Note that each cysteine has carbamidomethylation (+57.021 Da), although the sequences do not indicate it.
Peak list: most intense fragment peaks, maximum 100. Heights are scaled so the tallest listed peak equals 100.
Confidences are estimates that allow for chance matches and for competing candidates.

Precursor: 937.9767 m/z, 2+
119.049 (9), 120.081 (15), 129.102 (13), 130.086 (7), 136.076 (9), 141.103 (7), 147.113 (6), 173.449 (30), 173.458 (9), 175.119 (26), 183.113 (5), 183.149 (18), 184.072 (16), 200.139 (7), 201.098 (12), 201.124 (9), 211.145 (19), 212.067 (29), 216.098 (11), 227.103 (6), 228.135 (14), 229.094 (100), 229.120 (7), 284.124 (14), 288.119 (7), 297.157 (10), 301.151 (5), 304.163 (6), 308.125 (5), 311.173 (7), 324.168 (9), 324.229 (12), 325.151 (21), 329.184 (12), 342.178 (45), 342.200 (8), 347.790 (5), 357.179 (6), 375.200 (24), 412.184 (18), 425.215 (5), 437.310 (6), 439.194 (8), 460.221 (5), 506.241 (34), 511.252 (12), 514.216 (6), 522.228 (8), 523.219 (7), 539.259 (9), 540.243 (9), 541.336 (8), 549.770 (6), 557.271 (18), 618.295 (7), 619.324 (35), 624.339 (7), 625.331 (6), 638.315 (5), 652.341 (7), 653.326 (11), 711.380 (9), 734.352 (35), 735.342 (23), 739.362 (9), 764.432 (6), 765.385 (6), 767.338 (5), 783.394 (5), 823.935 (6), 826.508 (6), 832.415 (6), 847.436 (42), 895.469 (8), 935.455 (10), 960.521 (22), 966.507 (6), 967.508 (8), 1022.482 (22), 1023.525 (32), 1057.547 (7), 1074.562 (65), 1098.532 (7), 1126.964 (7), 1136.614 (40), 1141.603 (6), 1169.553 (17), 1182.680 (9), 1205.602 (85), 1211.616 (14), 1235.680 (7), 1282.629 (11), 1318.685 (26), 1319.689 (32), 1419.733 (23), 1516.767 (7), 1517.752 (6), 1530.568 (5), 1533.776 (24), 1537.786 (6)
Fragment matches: 175.119 (y1+), 200.139 (internal NL-CO), 201.098 (a2+), 201.124 (internal LD-CO), 212.067 (b2-NH3+), 216.098 (internal NT), 228.135 (internal NL), 229.094 (b2+), 229.120 (internal LD), 301.151 (y2-NH3+), 311.173 (internal LNT-H2O), 324.168 (b3-H2O+), 325.151 (b3-NH3+), 329.184 (internal LNT), 342.178 (b3+), 342.200 (internal LLD), 375.200 (y3+), 439.194 (b4-NH3+), 460.221 (internal NTLM), 506.241 (y4+), 539.259 (b5-H2O+), 540.243 (b5-NH3+), 557.271 (b5+), 619.324 (y5+), 652.341 (b6-H2O+), 653.326 (b6-NH3+), 734.352 (y6+), 823.935 (y14++), 847.436 (y7+), 960.521 (y8+), 1074.562 (y9+), 1141.603 (b10+), 1205.602 (y10+), 1318.685 (y11+), 1319.689 (y11+ isotope), 1419.733 (y12+), 1533.776 (y13+)
Candidates:
1. NNLNTLMNLLDLMGE(+14.02)R (confidence 0.85)
2. another sequence or form (confidence 0.15)
Formula: C78H135N23O26S2; Precursor error: -0.1 ppm; Explained intensity: 57%; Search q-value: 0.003; Observed mass: 1873.939 Da; Order not shown by the fragments: G14-E15

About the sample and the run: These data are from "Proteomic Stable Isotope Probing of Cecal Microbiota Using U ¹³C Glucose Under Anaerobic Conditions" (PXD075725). The proteins underwent trypsin digestion. Instrument: Orbitrap Fusion Lumos; fragmentation: HCD.